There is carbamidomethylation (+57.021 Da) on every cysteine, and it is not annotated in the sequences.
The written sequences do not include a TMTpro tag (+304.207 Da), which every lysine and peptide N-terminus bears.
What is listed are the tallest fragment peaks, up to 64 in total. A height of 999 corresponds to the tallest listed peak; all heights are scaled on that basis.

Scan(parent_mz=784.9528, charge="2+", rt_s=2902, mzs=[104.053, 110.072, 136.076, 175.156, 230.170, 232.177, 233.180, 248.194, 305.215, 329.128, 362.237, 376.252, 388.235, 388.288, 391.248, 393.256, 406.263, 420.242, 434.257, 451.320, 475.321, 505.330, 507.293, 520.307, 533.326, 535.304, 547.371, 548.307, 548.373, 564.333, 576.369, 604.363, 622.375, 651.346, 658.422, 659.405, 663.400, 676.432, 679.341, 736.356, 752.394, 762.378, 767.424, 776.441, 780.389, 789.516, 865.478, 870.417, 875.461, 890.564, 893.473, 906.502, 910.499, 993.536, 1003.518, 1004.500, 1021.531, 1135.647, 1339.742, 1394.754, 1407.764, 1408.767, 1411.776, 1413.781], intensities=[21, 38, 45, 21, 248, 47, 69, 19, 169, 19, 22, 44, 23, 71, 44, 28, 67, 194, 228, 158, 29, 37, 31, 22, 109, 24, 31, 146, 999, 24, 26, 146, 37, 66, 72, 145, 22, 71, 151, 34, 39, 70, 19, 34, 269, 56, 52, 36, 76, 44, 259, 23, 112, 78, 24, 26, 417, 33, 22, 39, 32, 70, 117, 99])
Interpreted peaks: y1 451.320 | y2 548.373 | y3 676.432 | y4 789.516 | y5 890.564 | y7 1135.647 | b1 434.257 | b3 679.341 | b4 780.389 | b5 893.473 | b6 1021.531 | y3-H2O 658.422 | y3-NH3 659.405 | b4-H2O 762.378 | b5-H2O 875.461 | b6-H2O 1003.518 | b6-NH3 1004.500 | a1 406.263 | a2 520.307 | a3 651.346 | a4 752.394 | a5 865.478 | a6 993.536 | p-NH3 2+ 776.441 | imm M 104.053 | whole tag 305.215
Leading candidate: ENMTLQPK
Match confidence: 0.99
Chemical formula: C56[13C]14H119N13[15N]4O20S
Intensity explained: 62%
Observed mass: 1567.891 Da
Residues the ladder does not order: N2-M3

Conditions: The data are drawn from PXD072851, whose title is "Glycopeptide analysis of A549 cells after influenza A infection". Sample conditions: organism: Homo sapiens; influenza A virus; strain: A549; material: cells; fraction: F13. The proteins had been digested by trypsin. The technique used to fragment the peptides was HCD.